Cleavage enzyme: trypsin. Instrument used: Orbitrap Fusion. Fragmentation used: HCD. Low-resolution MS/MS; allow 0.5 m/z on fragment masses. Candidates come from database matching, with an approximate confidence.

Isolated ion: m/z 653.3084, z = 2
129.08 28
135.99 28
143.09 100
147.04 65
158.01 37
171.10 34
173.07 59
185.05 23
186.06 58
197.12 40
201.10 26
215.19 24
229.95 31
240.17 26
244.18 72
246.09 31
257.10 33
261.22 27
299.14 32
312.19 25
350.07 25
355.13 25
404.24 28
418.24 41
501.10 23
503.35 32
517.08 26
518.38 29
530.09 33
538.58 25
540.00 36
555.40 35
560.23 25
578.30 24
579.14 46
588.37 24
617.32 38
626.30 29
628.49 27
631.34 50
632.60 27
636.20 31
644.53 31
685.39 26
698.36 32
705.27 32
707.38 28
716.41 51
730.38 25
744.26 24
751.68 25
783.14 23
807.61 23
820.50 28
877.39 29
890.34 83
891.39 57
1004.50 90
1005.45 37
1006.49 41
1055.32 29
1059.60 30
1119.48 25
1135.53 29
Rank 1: GIMNC[Propionamide]VNVC[Carbamidomethyl]PK
ID confidence: 90%
PTMs: propionamide on C5 and carbamidomethylation on C9
Monoisotopic mass: 1304.6039 Da
Bonds covered: 9 of 10
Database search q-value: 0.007
Annotation: 129.08 [y1-H2O] | 143.09 [a2] | 147.04 [y1] | 171.10 [b2] | 244.18 [y2] | 404.24 [y3] | 503.35 [y4] | 617.32 [y5] | 644.53 [precursor-H2O++] | 716.41 [y6] | 890.34 [y7] | 891.39 [y7 isotope] | 1004.50 [y8] | 1005.45 [y8 isotope] | 1135.53 [y9]